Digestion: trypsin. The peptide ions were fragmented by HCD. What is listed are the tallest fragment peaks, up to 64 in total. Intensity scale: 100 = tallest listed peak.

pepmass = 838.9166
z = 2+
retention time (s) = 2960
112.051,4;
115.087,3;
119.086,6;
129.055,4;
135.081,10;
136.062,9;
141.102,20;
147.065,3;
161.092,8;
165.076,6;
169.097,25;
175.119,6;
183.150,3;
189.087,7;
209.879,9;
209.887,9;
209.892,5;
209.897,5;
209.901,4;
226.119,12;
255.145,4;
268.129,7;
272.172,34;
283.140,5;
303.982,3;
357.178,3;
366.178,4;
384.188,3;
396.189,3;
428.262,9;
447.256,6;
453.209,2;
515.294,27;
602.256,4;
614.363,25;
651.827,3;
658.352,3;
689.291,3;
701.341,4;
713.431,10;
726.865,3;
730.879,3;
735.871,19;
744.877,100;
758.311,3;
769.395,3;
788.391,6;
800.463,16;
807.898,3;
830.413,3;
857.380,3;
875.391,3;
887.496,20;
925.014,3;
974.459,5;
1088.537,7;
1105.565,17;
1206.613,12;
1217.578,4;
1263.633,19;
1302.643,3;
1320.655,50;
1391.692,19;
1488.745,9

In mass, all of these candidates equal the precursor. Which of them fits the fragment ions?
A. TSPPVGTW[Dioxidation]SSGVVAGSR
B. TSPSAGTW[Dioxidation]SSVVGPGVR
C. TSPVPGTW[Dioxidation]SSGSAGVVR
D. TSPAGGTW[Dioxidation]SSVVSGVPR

D, which is TSPAGGTW[Dioxidation]SSVVSGVPR. b and y ions matched: 6 for A, 7 for B, 6 for C and 18 for D.

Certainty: fairly confident, 90%
Identified fragments: PA-CO internal at 141.102, a2 at 161.092, PA internal at 169.097, y1 at 175.119, b2 at 189.087, PAG internal at 226.119, y2-NH3 at 255.145, b3-H2O at 268.129, y2 at 272.172, PAGG internal at 283.140, b4 at 357.178, PAGGT internal at 384.188, b5-H2O at 396.189, y4 at 428.262, b6-H2O at 453.209, y5 at 515.294, PAGGTW[Dioxidation] internal at 602.256, y6 at 614.363, y13-H2O++ at 651.827, y7 at 713.431, y15-H2O++ at 735.871, y15++ at 744.877, y16++ at 788.391, y8 at 800.463, y9 at 887.496, y10-NH3 at 1088.537, y10 at 1105.565, y11 at 1206.613, y12 at 1263.633, y13-H2O at 1302.643, y13 at 1320.655, y14 at 1391.692, y15 at 1488.745